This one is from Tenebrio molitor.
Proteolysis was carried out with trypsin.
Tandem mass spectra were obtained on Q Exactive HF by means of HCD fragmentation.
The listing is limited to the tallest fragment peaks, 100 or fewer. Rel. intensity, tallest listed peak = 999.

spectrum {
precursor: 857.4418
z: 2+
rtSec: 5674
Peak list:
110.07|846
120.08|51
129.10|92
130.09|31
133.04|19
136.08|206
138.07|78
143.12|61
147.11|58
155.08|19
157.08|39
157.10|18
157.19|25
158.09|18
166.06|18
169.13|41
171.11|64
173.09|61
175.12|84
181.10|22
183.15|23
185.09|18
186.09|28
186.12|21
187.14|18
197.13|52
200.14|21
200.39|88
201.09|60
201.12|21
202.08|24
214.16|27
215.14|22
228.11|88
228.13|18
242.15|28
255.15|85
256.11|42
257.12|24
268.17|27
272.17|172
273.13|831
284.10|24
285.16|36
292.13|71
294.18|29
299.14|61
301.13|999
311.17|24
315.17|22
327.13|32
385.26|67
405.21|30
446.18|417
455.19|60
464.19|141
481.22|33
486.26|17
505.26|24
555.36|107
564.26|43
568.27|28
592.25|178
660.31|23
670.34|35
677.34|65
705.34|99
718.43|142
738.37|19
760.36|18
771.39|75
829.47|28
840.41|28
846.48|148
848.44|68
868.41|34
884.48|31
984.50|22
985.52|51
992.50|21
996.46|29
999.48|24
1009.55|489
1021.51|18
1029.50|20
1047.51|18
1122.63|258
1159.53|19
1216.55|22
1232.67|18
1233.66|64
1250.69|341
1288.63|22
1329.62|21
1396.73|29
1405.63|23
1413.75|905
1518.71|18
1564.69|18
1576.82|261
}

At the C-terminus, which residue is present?
Arginine (R)

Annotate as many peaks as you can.
301.13 = b2, 1413.75 = y11, 110.07 = imm. H, 273.13 = a2, 1009.55 = y8, 446.18 = b3-18, 1250.69 = y10, 1576.82 = y12, 1122.63 = y9, 136.08 = imm. Y, 592.25 = b4, 272.17 = y2, 846.48 = y7, 718.43 = y6, 464.19 = b3, 555.36 = y5, 705.34 = b5, 255.15 = y2-17, 175.12 = y1, 292.13 = int YQ, 848.44 = precursor-18^2, 385.26 = y3, 677.34 = a5, 171.11 = int GL, 1233.66 = y10-17, 143.12 = int GL-28, 299.14 = int YY-28, 455.19 = int YYQ, 564.26 = a4, 327.13 = int YY, 405.21 = int YQI, 996.46 = b7, 1396.73 = y11-17, 242.15 = int QI, 568.27 = int YYQI, 214.16 = int QI-28, 1216.55 = b9, 1329.62 = b10, 1159.53 = b8, 158.09 = y1-17

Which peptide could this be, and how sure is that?
HYYQIYQYGLLPR
Reliability: secure, 99%

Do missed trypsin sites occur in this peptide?
The peptide contains none.

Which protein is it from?
Uncharacterized protein (GEV33_014425, A0A8J6H507), residues 76 to 88; number of other genes with the same peptide: 1.

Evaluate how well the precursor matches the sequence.
Calculated m/z: 857.4410; error: +0.9 ppm.

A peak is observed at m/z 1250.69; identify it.
m/z 1250.69 = y10; the last 10 residues (QIYQYGLLPR), charge 1+.